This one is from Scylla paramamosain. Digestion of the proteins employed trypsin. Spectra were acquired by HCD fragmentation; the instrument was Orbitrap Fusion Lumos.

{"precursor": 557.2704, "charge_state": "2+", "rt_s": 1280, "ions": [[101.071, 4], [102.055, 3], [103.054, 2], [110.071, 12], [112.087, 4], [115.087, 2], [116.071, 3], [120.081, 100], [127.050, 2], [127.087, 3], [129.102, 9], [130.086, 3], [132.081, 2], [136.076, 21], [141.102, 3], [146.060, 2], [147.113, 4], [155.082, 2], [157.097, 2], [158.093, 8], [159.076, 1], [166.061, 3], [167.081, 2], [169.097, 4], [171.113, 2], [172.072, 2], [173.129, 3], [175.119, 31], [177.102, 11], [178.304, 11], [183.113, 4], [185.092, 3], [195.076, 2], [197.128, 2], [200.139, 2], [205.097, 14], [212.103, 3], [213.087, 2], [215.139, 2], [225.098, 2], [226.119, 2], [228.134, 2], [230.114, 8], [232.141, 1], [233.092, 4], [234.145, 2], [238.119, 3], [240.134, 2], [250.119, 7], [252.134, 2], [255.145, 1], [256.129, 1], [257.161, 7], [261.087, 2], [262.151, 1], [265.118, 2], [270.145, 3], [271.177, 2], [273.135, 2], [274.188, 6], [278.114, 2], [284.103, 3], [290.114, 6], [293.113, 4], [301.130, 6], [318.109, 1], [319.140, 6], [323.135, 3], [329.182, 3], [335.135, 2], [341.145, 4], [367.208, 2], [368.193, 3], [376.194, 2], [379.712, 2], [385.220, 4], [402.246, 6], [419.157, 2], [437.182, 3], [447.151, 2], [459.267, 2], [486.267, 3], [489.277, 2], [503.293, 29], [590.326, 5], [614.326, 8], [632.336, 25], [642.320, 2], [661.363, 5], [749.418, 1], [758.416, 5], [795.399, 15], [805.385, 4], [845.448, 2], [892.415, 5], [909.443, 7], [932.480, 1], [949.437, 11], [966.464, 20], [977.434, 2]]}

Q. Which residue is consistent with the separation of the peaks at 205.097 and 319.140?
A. Spacing 114.043 -> asparagine (N), residue mass 114.043.

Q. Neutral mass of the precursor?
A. 1112.526 Da, calculated as (m/z − 1.00728) × 2.

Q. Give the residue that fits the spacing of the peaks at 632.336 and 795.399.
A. Observed difference: 163.063. Matching residue: tyrosine (Y). Residue mass: 163.063.

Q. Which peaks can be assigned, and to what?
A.
175.119	y1 +R
274.188	y2 +V
402.246	y3 +Q
503.293	y4 +T
632.336	y5 +E
795.399	y6 +Y
909.443	y7 +N
966.464	y8 +G
205.097	b2 +FG
319.140	b3 +N
158.093	y1-NH3
257.161	y2-NH3
385.220	y3-NH3
486.267	y4-NH3
614.326	y5-H2O
892.415	y7-NH3
949.437	y8-NH3
301.130	b3-H2O
177.102	a2
172.072	internal GN
200.139	internal QV-CO
212.103	internal TQ-H2O
228.134	internal QV
230.114	internal TQ
250.119	internal NY-CO
265.118	internal YE-CO
278.114	internal NY
293.113	internal YE
329.182	internal TQV
335.135	internal GNY
101.071	immonium Q
102.055	immonium E
112.087	immonium R-NH3
120.081	immonium F
136.076	immonium Y

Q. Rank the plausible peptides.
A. FGNYETQVR
Conf.: 0.99
Other possibilities: -

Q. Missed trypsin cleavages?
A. Zero.

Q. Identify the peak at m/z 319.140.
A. The ion observed at m/z 319.140 is b3. It represents the first 3 residues (FGN), charge 1+.